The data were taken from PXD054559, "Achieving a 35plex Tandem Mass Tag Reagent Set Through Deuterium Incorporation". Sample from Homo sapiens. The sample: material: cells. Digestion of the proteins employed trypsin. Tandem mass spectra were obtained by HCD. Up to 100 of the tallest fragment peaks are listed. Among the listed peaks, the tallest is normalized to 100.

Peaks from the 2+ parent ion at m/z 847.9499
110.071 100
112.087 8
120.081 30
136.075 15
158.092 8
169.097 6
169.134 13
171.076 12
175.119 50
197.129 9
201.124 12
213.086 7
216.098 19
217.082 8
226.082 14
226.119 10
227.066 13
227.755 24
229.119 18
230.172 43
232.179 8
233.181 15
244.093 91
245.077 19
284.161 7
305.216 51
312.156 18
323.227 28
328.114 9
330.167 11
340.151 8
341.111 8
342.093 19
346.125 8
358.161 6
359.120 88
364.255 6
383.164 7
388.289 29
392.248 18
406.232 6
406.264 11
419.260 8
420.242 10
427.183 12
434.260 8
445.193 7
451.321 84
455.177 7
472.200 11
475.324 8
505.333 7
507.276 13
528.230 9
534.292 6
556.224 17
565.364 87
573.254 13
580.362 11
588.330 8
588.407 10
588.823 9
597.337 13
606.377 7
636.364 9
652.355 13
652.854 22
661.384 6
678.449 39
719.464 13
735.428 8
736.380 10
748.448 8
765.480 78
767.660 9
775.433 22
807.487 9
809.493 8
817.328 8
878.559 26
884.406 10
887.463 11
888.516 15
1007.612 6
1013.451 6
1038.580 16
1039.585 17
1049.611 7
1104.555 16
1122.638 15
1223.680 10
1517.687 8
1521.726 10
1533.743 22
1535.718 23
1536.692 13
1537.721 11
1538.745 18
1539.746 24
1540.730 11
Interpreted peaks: 451.321 y1 | 565.364 y2 | 678.449 y3 | 765.480 y4 | 878.559 y5 | 1007.612 y6 | 1122.638 y7 | 1223.680 y8 | 244.093 b2 | 359.120 b3 | 472.200 b4 | 573.254 b5 | 817.328 b7 | 748.448 y4-NH3 | 226.082 b2-H2O | 227.066 b2-NH3 | 341.111 b3-H2O | 342.093 b3-NH3 | 455.177 b4-NH3 | 556.224 b5-NH3 | 216.098 a2 | 312.156 int. DLT-H2O | 328.114 int. TDE-H2O | 330.167 int. DLT | 340.151 int. EDL-H2O | 346.125 int. TDE | 358.161 int. EDL | 445.193 int. DLTD | 305.216 cleaved tag
Ranked matches:
1) NEDLTDELSLNK(tmtpro)	90%
PTMs: a TMTpro tag on K12
Formula: C65[13C]7H120N16[15N]2O28
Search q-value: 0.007
Protein match: Dual specificity protein kinase TTK (TTK, P33981)
Species: Homo sapiens
Observed mass: 1693.885 Da
Stretches of unproven order: N1-E2